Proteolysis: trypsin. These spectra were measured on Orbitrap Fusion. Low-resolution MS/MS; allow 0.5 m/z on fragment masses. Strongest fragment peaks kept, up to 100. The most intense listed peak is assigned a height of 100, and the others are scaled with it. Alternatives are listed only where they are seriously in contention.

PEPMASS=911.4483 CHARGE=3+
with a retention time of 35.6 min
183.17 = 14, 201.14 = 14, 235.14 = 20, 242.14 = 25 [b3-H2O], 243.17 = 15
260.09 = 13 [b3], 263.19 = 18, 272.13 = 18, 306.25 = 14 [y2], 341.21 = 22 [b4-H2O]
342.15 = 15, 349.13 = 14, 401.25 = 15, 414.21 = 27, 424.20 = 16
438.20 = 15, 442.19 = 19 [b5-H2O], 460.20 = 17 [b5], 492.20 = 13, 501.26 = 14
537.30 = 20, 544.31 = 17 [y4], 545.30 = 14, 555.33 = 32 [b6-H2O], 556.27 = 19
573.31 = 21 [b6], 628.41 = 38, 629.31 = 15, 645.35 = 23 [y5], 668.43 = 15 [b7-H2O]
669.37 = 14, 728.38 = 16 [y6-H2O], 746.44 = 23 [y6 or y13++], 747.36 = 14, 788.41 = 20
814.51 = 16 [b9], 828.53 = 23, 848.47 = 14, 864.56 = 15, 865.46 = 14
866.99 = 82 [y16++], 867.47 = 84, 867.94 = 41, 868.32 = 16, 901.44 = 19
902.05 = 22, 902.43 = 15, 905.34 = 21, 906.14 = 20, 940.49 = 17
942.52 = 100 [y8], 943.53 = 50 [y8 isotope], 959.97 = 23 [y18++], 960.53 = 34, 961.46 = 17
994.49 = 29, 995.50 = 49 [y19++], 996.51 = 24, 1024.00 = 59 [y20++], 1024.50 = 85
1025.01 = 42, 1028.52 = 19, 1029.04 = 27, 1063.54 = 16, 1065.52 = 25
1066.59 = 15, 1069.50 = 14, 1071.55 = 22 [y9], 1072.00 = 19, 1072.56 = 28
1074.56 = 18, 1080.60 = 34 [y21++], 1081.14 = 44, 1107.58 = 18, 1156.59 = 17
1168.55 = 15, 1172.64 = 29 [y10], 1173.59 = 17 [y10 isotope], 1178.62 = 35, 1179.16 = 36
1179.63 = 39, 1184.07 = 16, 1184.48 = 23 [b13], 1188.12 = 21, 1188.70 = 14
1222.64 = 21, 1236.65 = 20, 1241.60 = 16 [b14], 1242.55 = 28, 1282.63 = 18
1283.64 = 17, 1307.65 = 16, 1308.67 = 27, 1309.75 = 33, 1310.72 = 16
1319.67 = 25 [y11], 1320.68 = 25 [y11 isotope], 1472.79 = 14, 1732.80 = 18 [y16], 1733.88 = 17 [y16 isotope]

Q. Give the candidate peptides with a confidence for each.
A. {"DGSVTLIGAVSPSGGDFTEPVTTHTMR": "99%"}

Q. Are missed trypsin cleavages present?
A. No missed sites.

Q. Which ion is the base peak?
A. Peak m/z 942.52 -> y8: the last 8 residues (PVTTHTMR), charge 1+.

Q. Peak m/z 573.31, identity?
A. m/z 573.31, ion b6, the first 6 residues (DGSVTL), charge 1+.

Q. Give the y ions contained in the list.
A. y2, y4, y5, y8, y9, y10, y11, y16, y18, y19, y20 and y21.